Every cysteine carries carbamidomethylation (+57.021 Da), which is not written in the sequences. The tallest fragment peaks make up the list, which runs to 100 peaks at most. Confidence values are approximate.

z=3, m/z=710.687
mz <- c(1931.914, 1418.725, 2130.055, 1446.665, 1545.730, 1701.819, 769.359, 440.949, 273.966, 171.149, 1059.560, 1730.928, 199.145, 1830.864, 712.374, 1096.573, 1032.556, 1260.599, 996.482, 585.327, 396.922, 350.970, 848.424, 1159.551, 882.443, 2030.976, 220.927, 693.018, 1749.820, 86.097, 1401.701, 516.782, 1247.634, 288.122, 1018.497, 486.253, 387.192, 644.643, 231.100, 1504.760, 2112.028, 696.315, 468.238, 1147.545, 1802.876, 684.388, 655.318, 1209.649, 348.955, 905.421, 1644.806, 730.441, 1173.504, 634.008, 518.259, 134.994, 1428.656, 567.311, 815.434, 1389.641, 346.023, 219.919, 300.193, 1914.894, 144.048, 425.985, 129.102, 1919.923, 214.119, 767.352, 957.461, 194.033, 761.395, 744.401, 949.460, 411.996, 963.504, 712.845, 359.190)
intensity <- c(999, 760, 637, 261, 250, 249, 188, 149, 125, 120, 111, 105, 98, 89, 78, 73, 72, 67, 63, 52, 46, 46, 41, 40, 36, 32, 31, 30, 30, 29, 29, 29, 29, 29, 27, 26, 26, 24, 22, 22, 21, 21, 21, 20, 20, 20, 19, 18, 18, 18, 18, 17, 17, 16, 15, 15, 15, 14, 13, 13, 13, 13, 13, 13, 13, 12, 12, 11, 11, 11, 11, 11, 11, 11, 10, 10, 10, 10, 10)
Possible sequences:
1. VVTEGVVGETYNIGGHNEQK - 99%
Modified residues: none | Molecular formula: C91H144N26O33 | Monoisotopic mass: 2129.0389 Da | Intensity explained: 75% | Cleavages seen: 16 of 19 | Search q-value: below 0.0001
Ion assignments: 1931.914 -> y18; 1418.725 -> b14; 2130.055 -> parent; 1446.665 -> y13; 1545.730 -> y14; 1701.819 -> y16; 769.359 -> y7; 171.149 -> a2; 199.145 -> b2; 1830.864 -> y17; 1260.599 -> y11; 996.482 -> y9; 585.327 -> b6; 1159.551 -> y10; 882.443 -> y8; 2030.976 -> y19; 86.097 -> Imm-L/I; 1401.701 -> b14-NH3; 288.122 -> internal TEG; 486.253 -> b5; 387.192 -> y3-NH3; 644.643 -> y18+++; 231.100 -> internal TE; 684.388 -> b7; 655.318 -> y5; 1644.806 -> y15; 518.259 -> y4; 1428.656 -> y13-H2O; 567.311 -> b6-H2O; 1389.641 -> y12; 300.193 -> b3; 1914.894 -> y18-NH3; 129.102 -> y1-H2O; 957.461 -> y18-H2O++

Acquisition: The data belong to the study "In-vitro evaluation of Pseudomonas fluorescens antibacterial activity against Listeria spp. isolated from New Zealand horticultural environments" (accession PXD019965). The specimen is from Pseudomonas fluorescens. Proteolysis: trypsin. The mass spectrometer used for acquisition was TripleTOF 6600.